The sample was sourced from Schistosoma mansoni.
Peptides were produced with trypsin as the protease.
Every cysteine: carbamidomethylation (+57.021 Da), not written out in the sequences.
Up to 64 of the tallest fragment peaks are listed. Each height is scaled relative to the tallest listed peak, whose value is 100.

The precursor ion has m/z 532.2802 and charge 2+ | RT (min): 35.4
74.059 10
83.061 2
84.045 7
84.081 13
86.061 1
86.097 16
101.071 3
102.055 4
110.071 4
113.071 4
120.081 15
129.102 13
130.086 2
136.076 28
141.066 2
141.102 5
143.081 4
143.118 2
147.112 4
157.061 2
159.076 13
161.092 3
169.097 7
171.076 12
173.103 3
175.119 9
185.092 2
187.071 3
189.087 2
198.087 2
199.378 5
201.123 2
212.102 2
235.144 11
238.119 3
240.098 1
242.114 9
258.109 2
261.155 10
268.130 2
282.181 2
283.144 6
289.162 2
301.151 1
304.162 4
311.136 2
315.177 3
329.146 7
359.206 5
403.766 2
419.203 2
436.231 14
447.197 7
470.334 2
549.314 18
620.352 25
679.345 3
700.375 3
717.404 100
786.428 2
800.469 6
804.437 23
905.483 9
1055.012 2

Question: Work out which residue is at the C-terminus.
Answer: Arginine [R].

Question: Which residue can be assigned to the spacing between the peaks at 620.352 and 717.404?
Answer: Spacing 97.052 -> proline (P), residue mass 97.053.

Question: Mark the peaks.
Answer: 175.119 (y1); 289.162 (y2); 436.231 (y3); 549.314 (y4); 620.352 (y5); 717.404 (y6); 359.206 (y6²⁺); 804.437 (y7); 905.483 (y8); 159.076 (b2); 419.203 (y3-NH3); 700.375 (y6-NH3); 786.428 (y7-H2O); 141.066 (b2-H2O); 242.114 (b3-H2O); 329.146 (b4-H2O); 141.102 (PA-CO internal); 161.092 (ST-CO internal); 169.097 (PA internal); 171.076 (ST-H2O internal); 185.092 (SP internal); 189.087 (ST internal); 282.181 (PAL internal); 74.059 (immonium T); 86.097 (immonium L/I); 120.081 (immonium F)

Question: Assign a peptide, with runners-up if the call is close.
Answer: ASTSPALFNR (confidence 99%)

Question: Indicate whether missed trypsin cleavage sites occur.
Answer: Zero missed sites.

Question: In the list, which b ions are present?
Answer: b2.